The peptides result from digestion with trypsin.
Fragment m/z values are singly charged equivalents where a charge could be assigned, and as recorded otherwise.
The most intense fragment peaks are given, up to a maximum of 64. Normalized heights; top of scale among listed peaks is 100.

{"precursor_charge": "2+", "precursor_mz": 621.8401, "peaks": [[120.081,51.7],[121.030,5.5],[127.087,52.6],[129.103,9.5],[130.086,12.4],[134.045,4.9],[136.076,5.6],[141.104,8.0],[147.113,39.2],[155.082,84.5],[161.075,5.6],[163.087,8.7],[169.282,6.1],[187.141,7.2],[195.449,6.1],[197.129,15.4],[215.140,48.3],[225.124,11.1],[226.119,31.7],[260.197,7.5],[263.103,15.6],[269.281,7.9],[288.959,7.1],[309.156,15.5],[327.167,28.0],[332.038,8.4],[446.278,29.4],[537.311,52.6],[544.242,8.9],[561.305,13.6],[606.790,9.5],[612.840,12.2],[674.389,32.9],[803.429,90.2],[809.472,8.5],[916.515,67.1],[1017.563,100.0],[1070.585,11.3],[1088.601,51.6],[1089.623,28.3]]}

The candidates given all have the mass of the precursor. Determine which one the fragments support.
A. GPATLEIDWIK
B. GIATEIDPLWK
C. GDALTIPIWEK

A, that is, GPATLEIDWIK. The b and y ions that match come to 12 for A, 2 for B and 1 for C.

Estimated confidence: 99%
Fragment annotation: a2 = 127.087 | y1-H2O = 129.103 | y1-NH3 = 130.086 | y1 = 147.113 | b2 = 155.082 | internal TL-H2O = 197.129 | internal TL = 215.140 | b3 = 226.119 | y2 = 260.197 | b4-H2O = 309.156 | b4 = 327.167 | y3 = 446.278 | internal EIDW = 544.242 | y4 = 561.305 | parent-H2O 2+ = 612.840 | y5 = 674.389 | y6 = 803.429 | y7 = 916.515 | y8 = 1017.563 | y9-H2O = 1070.585 | y9 = 1088.601